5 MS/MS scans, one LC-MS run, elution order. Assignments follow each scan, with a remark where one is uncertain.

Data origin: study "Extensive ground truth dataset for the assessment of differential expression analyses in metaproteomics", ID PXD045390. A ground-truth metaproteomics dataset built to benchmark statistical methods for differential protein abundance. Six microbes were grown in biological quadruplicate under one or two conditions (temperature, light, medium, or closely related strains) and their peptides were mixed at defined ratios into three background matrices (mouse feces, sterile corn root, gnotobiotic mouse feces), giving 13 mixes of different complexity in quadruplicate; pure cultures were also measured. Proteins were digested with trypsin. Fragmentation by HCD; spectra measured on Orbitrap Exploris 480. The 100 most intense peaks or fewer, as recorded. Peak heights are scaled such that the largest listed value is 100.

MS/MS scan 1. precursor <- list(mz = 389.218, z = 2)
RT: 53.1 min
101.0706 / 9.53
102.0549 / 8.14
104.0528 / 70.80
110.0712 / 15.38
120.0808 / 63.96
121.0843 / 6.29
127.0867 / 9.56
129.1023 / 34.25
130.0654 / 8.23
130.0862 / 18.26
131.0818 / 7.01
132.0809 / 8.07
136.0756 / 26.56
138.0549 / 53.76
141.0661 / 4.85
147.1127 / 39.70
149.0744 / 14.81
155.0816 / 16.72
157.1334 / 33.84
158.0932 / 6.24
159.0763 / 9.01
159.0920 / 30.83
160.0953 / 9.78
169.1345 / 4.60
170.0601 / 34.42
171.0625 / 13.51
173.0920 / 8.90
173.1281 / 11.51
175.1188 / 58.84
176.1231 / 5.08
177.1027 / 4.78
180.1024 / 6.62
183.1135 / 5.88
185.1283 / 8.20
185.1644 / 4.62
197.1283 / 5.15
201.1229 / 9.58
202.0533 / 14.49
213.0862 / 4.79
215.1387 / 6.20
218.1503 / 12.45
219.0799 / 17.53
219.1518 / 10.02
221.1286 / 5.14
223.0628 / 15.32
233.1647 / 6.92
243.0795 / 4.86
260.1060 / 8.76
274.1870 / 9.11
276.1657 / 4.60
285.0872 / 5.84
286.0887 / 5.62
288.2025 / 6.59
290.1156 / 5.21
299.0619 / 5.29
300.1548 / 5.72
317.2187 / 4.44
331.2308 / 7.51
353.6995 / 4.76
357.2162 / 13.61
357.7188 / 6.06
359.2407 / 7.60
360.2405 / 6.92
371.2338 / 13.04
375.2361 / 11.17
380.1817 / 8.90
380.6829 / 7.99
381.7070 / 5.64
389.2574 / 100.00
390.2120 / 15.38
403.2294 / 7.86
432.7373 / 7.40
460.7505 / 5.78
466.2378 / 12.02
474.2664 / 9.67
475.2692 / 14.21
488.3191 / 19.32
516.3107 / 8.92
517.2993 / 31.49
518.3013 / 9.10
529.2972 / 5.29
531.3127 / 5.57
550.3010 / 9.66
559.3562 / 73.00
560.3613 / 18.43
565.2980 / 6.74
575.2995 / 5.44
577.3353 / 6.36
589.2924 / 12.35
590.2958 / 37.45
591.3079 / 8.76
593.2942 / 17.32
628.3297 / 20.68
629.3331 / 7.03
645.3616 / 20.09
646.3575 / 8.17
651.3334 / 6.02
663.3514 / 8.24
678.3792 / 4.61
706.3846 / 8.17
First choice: AM[+15.9949]ALSLR (0.90)
Peak annotations:
104.0528 → Imm-M
155.0816 → b2-CH4SO
158.0932 → y1-NH3
175.1188 → y1
176.1231 → y1 iso1
219.0799 → b2
288.2025 → y2
290.1156 → b3
353.6995 → y6^2
357.2162 → parent-CH4SO^2
357.7188 → parent-CH4SO^2 iso1
375.2361 → y3
488.3191 → y4
559.3562 → y5
560.3613 → y5 iso1
706.3846 → y6

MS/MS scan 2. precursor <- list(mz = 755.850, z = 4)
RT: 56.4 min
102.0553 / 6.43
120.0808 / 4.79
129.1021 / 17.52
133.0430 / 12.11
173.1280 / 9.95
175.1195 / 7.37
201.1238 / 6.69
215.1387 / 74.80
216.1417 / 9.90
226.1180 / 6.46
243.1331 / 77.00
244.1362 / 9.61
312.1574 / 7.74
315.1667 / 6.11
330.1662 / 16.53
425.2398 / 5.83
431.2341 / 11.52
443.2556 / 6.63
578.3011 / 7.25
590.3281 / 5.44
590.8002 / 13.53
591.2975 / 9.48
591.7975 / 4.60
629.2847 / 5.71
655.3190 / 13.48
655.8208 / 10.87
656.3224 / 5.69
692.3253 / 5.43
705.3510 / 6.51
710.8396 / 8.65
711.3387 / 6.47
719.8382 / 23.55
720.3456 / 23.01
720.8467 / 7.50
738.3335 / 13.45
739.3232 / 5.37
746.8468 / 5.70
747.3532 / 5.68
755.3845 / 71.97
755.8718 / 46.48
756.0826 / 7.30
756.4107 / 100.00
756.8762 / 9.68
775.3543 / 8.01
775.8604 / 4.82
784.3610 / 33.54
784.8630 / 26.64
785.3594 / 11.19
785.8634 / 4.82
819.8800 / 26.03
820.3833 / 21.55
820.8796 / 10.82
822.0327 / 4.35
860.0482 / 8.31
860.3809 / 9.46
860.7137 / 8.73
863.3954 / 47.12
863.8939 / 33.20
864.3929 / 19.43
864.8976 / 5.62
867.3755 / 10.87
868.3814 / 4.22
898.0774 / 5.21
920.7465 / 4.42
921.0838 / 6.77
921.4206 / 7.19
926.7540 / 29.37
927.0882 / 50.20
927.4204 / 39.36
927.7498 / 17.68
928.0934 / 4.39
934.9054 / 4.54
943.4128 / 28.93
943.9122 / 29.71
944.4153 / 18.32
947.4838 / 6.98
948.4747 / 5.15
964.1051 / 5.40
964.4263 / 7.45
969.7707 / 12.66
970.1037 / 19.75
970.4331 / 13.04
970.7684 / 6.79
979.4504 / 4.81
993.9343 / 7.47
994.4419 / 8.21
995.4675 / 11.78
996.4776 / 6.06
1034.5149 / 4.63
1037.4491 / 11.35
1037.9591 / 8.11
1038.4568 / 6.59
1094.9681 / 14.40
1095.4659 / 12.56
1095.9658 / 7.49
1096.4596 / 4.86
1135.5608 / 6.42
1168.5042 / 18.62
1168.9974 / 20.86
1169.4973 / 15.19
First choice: unidentified

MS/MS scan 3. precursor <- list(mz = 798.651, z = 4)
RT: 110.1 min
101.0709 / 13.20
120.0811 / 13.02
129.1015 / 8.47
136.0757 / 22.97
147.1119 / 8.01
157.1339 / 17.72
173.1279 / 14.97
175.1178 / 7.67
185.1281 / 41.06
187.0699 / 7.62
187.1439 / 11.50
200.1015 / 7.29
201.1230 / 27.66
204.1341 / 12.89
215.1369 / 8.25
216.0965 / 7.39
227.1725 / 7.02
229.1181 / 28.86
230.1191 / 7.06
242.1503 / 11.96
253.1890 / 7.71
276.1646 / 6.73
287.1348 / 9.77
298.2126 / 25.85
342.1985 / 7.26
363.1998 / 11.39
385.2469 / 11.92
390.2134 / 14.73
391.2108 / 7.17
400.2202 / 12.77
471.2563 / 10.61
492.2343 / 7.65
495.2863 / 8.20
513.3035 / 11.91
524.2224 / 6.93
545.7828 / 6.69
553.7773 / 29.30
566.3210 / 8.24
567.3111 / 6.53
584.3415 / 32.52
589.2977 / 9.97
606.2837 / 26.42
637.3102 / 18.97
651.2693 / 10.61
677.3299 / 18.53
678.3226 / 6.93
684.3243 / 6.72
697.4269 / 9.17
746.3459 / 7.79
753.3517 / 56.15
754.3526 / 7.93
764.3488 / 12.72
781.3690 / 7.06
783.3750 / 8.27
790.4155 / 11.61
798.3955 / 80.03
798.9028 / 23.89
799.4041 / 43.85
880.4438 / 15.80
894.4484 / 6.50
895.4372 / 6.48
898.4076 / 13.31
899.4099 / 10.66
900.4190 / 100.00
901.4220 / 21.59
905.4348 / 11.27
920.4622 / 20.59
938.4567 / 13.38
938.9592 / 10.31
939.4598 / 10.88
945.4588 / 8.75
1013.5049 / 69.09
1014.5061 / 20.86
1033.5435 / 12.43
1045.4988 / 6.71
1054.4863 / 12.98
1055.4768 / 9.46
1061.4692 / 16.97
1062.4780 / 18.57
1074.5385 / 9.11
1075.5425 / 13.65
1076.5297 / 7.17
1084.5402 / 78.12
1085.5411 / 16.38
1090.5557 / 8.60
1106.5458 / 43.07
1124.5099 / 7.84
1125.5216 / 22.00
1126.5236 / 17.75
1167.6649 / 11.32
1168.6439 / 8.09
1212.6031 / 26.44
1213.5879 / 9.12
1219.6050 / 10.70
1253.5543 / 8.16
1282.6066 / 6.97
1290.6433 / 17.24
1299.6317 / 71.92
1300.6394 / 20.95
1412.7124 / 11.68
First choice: not identified
Seems to contain ions of: ALISQALFFNESTR [z=2] - y1 175.1178, b2 185.1281, y2 276.1646, b3 298.2126, y3 363.1998, b4 385.2469, b5 513.3035, b6 584.3415, y5 606.2837, b7 697.4269, y6 753.3517, y7 900.4190, y8 1013.5049, y9 1084.5402, y10 1212.6031, y11 1299.6317, y12 1412.7124

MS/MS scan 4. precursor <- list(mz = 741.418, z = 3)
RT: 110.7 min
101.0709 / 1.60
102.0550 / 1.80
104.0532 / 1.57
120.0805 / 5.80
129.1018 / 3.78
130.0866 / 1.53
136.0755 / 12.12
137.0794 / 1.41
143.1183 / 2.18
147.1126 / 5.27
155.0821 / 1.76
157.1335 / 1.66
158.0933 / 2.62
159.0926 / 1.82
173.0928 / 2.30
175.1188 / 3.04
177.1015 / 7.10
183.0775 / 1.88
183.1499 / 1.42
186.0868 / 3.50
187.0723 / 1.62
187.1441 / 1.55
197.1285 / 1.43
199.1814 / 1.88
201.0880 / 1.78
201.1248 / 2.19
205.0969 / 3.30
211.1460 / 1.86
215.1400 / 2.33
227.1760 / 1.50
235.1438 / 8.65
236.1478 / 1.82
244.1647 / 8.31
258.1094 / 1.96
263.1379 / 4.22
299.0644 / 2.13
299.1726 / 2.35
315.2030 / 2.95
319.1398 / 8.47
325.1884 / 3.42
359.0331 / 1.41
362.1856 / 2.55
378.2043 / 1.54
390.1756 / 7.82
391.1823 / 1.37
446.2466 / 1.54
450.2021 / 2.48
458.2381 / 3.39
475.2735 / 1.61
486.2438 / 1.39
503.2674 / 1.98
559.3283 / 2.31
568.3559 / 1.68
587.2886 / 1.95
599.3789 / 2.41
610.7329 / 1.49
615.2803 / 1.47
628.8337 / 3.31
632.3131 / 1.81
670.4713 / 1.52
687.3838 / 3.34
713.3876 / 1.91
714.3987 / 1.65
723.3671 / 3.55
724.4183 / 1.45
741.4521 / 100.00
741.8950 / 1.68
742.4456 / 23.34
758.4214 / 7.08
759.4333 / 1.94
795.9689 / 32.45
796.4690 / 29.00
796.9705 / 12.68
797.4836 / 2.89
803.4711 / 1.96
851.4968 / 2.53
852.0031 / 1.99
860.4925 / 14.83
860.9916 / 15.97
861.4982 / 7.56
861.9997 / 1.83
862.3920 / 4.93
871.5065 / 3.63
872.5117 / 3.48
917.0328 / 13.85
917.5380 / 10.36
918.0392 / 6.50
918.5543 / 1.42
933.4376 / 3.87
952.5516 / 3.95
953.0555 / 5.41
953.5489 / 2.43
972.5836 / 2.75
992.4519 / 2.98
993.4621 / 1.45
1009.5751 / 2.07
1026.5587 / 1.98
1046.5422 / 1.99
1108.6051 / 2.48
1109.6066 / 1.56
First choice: GFNALEPSGTIPRPDVLIVAR (0.90)
Peak annotations:
102.0550 → Imm-E
120.0805 → Imm-F
158.0933 → y1-NH3
175.1188 → y1
177.1015 → a2
205.0969 → b2
299.1726 → int. NAL
319.1398 → b3
362.1856 → a4
390.1756 → b4
391.1823 → b4 iso1
503.2674 → b5
568.3559 → y10^2
615.2803 → b6-NH3
795.9689 → y15^2
796.4690 → y15^2 iso1
796.9705 → y15^2 iso2
851.4968 → y16-H2O^2
852.0031 → y16-H2O^2 iso1
860.4925 → y16^2
860.9916 → y16^2 iso1
861.4982 → y16^2 iso2
861.9997 → y16^2 iso3
917.0328 → y17^2
917.5380 → y17^2 iso1
918.0392 → y17^2 iso2
952.5516 → y18^2
953.0555 → y18^2 iso1
953.5489 → y18^2 iso2
1009.5751 → y19^2

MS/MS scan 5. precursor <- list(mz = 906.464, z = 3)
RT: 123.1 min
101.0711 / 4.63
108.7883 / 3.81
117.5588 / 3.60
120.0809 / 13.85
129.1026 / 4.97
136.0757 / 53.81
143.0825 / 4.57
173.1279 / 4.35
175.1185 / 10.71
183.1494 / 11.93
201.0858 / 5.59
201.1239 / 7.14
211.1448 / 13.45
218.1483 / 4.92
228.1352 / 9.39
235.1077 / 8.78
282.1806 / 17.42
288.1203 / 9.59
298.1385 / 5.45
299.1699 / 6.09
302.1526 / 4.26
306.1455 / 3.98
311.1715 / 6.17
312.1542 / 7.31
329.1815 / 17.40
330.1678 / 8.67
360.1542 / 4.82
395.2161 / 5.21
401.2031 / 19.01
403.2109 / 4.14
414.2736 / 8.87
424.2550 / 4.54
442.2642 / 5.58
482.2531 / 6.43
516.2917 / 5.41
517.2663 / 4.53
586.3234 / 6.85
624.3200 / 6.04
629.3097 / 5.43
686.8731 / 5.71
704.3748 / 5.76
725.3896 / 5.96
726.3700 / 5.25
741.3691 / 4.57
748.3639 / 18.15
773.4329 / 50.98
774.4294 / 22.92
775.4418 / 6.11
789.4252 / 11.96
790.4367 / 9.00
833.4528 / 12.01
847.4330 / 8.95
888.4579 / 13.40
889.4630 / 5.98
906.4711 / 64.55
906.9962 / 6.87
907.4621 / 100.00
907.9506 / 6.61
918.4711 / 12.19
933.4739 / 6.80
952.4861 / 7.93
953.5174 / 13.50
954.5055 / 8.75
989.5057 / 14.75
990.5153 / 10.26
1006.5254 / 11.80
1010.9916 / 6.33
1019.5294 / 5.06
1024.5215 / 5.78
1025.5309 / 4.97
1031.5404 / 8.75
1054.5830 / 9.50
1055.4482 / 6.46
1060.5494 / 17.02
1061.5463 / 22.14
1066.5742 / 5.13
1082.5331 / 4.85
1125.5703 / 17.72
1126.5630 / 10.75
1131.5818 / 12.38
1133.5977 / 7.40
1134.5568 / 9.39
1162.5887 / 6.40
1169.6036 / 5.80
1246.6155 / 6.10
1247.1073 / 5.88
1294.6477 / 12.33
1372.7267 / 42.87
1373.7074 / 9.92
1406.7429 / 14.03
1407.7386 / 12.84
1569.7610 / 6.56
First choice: unassigned